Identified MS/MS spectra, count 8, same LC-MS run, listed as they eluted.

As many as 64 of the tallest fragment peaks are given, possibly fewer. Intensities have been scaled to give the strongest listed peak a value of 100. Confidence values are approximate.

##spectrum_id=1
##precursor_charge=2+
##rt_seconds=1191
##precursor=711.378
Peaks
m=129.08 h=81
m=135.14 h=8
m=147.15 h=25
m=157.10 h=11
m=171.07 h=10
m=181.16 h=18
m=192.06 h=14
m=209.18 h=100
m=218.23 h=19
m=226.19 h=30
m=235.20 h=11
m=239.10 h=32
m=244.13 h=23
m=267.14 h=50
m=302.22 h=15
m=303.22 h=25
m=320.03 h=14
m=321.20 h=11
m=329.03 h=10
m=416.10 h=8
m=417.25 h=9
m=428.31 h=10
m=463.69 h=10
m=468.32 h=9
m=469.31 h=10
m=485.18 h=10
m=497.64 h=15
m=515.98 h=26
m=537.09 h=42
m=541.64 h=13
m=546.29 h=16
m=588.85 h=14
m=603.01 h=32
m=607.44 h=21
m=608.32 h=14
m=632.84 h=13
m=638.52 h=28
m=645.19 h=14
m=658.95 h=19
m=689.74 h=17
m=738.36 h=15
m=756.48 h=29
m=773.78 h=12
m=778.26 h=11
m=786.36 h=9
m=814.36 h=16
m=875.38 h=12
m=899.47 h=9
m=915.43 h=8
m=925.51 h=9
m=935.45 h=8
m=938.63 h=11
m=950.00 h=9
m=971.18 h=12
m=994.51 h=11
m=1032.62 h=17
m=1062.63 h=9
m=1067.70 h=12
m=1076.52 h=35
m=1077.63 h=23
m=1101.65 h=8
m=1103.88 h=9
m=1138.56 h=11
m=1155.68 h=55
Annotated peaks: y1-H2O 129.08, y1 147.15, y2 218.23, a2 239.10, b2 267.14, y4 428.31, b12 2+ 603.01, b6 608.32, y8 814.36, b10 994.51, y12 1155.68
Candidate peptides:
1. HEAGGRPTTSPIAK | 90%
Formula: C60H100N20O20
Share of listed intensity explained: 28%
Residues the ladder does not order: H1-E2, A3-R6, P7-S10, P11-I12

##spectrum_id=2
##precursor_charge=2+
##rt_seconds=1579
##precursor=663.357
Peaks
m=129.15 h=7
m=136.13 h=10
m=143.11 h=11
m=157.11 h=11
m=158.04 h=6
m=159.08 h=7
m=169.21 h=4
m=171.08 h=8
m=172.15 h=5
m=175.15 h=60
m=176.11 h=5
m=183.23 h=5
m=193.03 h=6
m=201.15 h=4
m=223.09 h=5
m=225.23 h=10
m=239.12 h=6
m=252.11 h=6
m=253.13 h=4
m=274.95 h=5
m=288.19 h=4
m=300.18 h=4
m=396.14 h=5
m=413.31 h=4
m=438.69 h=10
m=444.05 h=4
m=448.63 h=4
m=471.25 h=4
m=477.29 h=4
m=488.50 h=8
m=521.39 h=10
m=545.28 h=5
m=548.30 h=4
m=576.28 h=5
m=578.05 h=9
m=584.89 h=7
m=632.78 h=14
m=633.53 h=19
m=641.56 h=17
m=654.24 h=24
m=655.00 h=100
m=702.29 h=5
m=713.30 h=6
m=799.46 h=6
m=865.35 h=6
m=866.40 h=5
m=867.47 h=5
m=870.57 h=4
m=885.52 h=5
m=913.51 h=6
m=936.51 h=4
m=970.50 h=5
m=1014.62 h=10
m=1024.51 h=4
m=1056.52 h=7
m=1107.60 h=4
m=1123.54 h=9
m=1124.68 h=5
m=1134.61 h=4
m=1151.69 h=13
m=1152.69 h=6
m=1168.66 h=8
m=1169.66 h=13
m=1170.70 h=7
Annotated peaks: a1 129.15, y1-H2O 157.11, imm. W 159.08, y1 175.15, y3 413.31, parent-H2O 2+ 654.24, b6 713.30, y7 799.46, y8 870.57, a8 885.52, b8 913.51, b9 1014.62, y9 1056.52, b10-NH3 1134.61, b10 1151.69, y10 1169.66, y10 13C 1170.70
Candidate peptides:
1. RLWAGETVTHR | 99%
Formula: C58H92N20O16
Share of listed intensity explained: 33%
Residues the ladder does not order: G5-E6, T7-V8

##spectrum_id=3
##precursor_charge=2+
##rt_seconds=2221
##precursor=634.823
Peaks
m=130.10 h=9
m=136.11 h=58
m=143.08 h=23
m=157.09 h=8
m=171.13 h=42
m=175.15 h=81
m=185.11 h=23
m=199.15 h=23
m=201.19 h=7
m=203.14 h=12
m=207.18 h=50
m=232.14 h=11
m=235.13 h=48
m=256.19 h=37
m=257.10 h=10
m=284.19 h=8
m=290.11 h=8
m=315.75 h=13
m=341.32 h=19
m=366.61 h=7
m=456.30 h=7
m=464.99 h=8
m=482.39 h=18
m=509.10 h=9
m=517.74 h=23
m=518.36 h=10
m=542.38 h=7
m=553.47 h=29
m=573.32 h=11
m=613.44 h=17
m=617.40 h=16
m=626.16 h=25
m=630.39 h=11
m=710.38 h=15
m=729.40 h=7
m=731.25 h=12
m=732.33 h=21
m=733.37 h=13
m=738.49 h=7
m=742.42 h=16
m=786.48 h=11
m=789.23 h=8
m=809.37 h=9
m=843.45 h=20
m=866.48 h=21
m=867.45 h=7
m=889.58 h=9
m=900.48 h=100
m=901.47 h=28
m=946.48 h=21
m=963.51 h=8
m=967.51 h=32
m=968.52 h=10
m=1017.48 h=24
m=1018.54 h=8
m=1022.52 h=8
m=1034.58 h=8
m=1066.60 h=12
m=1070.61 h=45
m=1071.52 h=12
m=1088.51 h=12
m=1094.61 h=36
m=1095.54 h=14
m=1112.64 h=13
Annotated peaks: y1-H2O 157.09, y1 175.15, a2 207.18, b2 235.13, y2 290.11, y5 2+ 315.75, y9 2+ 517.74, y4-NH3 542.38, y10 2+ 553.47, y5-NH3 613.44, parent-H2O 2+ 626.16, y5 630.39, b7 710.38, y6-NH3 742.42, y8-NH3 946.48, y8 963.51, y9-NH3 1017.48, y9-NH3 13C 1018.54, y9 1034.58, y10-NH3 1088.51, b10 1094.61, b10 13C 1095.54
Candidate peptides:
1. YAAGFEALRDR | 99%
Formula: C56H85N17O17
Share of listed intensity explained: 38%
Source protein: Methylmalonyl-CoA mutase small subunit (mutA, A0QX35)
Taxon: Mycolicibacterium smegmatis
Residues the ladder does not order: G4-E6, L8-R9

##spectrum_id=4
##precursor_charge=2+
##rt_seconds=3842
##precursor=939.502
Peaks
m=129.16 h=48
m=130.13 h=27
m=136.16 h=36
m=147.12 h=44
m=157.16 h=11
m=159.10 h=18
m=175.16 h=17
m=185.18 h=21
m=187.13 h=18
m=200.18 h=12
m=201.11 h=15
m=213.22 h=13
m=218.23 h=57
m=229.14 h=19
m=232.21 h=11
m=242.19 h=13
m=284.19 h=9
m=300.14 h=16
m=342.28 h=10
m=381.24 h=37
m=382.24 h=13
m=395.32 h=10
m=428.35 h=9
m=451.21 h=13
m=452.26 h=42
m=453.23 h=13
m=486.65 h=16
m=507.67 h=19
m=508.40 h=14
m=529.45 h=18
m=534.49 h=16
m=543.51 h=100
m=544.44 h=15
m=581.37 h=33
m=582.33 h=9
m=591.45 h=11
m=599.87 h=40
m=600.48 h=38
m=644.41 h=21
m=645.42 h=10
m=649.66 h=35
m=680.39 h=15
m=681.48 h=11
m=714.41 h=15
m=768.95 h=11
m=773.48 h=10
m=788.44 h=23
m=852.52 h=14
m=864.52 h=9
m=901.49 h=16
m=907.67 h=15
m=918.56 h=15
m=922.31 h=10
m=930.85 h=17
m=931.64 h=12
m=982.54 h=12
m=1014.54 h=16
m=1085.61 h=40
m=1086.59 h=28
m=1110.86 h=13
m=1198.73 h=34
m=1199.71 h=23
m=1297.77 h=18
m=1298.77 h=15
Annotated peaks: y1-H2O 129.16, imm. Y 136.16, y1 147.12, a2 187.13, y2-H2O 200.18, y2 218.23, y3 381.24, y3 13C 382.24, b4 428.35, y4 452.26, y4 13C 453.23, b5 529.45, b10 2+ 543.51, y5 581.37, y5 13C 582.33, b11 2+ 599.87, b6 644.41, b6 13C 645.42, b12 2+ 649.66, y6 680.39, b7 773.48, y8 864.52, b8 901.49, parent-H2O 2+ 930.85, b9 1014.54, b10 1085.61, b10 13C 1086.59, b11 1198.73, b11 13C 1199.71, b12 1297.77, b12 13C 1298.77
Candidate peptides:
1. LTGRTDEQLALVEAYAK | 99%
Formula: C82H136N22O28
Share of listed intensity explained: 62%
Source protein: Aconitate hydratase A (acnA, A0QX20)
Taxon: Mycolicibacterium smegmatis
Residues the ladder does not order: L1-R4

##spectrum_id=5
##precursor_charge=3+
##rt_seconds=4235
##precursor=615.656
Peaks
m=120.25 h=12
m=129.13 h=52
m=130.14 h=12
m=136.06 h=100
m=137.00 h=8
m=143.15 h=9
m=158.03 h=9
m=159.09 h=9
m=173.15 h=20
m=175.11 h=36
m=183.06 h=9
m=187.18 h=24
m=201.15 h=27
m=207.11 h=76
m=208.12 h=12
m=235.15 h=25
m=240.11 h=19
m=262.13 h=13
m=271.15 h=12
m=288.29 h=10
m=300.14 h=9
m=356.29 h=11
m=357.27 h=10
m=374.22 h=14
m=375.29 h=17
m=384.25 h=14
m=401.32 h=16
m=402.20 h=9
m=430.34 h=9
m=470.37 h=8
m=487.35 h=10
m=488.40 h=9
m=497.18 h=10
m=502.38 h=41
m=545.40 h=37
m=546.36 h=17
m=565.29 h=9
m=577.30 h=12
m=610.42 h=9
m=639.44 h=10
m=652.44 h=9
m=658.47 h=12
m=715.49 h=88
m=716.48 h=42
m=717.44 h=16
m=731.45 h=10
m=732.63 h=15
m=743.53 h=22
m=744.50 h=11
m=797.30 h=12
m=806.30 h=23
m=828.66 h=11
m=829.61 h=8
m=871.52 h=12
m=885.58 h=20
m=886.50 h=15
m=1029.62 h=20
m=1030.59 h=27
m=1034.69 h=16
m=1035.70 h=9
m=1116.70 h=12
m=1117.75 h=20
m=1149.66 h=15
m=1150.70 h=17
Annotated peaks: imm. F 120.25, imm. Y 136.06, y1 175.11, y3 2+ 201.15, a2 207.11, b2 235.15, y2 288.29, y3 401.32, y4 502.38, y10 2+ 639.44, y12 2+ 732.63, y6 743.53, y6 13C 744.50, y13 2+ 806.30, y7 871.52, y8 1034.69, y8 13C 1035.70, y9 1149.66
Candidate peptides:
1. AYFGEKDYQQLTLLR | 99%
Formula: C85H129N21O25
Share of listed intensity explained: 38%
Source protein: Pantothenate synthetase (panC, A0R580)
Taxon: Mycolicibacterium smegmatis
Residues the ladder does not order: A1-Y2, G4-E5, Q10-L11

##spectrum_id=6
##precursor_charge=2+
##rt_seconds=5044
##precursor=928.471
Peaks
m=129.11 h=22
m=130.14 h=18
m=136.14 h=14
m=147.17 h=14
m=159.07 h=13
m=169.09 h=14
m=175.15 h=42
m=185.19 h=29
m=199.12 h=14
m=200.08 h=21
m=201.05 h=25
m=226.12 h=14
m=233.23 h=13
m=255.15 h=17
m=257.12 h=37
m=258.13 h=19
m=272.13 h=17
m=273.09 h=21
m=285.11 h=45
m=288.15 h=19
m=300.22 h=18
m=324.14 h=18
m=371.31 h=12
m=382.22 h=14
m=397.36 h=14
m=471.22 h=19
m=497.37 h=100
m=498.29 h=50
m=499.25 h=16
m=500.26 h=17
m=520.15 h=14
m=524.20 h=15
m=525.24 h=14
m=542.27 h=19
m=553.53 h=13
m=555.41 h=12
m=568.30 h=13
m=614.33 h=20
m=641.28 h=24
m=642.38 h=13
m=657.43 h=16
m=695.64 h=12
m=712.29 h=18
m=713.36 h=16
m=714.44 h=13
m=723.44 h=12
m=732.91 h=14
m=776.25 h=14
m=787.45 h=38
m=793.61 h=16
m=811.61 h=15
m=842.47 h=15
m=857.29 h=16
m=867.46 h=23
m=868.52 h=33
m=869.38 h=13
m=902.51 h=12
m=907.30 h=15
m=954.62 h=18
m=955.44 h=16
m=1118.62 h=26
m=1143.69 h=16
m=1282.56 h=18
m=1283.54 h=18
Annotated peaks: imm. W 159.07, y1 175.15, a2 257.12, b2 285.11, y2 288.15, b3 471.22, b5 713.36, b7 867.46, y11 1143.69
Candidate peptides:
1. HFWLEGPDGEVISTLR | 90%
Formula: C85H126N22O25
Share of listed intensity explained: 18%
Source protein: ElaA protein (MSMEG_2614, A0QVL3)
Taxon: Mycolicibacterium smegmatis
Residues the ladder does not order: H1-F2, L4-E5, G6-P7, D8-T14

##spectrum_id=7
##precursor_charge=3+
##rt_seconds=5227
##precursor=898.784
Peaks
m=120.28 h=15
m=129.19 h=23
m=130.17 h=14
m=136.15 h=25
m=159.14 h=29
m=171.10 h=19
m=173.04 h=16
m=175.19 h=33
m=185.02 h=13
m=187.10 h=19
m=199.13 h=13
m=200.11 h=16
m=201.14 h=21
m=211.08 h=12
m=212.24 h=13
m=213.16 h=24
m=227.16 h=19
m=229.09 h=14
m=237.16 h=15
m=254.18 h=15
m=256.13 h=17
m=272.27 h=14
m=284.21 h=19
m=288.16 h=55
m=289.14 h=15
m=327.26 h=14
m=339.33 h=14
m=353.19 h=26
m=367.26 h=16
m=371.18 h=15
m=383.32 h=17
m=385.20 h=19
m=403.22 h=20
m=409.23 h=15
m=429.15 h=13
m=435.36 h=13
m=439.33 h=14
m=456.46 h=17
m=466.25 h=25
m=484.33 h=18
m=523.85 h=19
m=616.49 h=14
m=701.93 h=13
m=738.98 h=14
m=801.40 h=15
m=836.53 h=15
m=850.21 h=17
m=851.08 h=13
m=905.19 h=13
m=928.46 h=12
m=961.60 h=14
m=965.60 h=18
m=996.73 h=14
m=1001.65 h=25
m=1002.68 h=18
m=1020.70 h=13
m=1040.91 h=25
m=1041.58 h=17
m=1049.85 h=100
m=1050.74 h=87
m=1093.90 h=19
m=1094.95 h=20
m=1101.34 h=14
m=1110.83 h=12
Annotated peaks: b2 171.10, y1 175.19, a3 256.13, b3 284.21, y2 288.16, b4-H2O 367.26, b4 385.20, y3 403.22, b5 484.33, b15 2+ 801.40, y19 2+ 1049.85
Candidate peptides:
1. LGITVLPPDVNESEHNFASVGDDIR | 90%
Formula: C117H184N32O41
Share of listed intensity explained: 26%
Source protein: DNA polymerase III subunit alpha (dnaE1, I7FDH2)
Taxon: Mycolicibacterium smegmatis
Residues the ladder does not order: L1-G2, P7-H15, N16-D22

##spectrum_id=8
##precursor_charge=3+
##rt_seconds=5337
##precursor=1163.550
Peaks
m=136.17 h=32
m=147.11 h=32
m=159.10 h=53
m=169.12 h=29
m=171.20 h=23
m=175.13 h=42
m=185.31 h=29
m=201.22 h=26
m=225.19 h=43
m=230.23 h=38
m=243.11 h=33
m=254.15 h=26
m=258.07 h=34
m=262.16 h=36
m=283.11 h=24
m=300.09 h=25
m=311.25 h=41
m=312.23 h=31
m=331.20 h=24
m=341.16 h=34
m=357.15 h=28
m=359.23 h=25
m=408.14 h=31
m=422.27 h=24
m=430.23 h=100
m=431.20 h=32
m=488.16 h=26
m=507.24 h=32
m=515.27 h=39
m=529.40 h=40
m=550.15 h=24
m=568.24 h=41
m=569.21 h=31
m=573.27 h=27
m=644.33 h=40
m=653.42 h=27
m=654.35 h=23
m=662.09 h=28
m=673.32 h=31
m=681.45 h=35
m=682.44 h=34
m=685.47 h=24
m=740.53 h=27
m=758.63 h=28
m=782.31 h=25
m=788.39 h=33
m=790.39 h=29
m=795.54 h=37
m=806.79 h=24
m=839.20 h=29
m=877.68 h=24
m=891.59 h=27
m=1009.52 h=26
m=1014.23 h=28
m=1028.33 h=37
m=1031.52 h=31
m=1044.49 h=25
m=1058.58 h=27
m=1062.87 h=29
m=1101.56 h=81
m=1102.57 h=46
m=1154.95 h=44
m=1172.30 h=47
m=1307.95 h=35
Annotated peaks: y1 147.11, imm. W 159.10, a2 230.23, b2 258.07, y2 262.16, y4 430.23, y4 13C 431.20, b4 515.27, y5 529.40, y6 644.33, y8 788.39, b13 2+ 790.39, y11 1101.56
Candidate peptides:
1. AWQETWSDRGTFNVANPVGSLAPTDGSDVPADK | 90%
Formula: C152H226N42O53
Share of listed intensity explained: 27%
Source protein: Leucine--tRNA ligase (leuS, A0R7H5)
Taxon: Mycolicibacterium smegmatis
Residues the ladder does not order: A1-W2, Q3-E4, T5-N13, V14-A22, P23-D25, G26-S27, P30-A31

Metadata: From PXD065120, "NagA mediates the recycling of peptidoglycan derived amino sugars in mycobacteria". The sample was sourced from Mycolicibacterium smegmatis. Recorded for this sample: material: whole cells; medium: Middlebrook 7H9; time: mid-exponential phase (OD600 0.8); genotype: wild type. Digested with trypsin. Tandem mass spectra were obtained on Orbitrap Fusion. The fragment scans are low resolution (about ±0.5 m/z).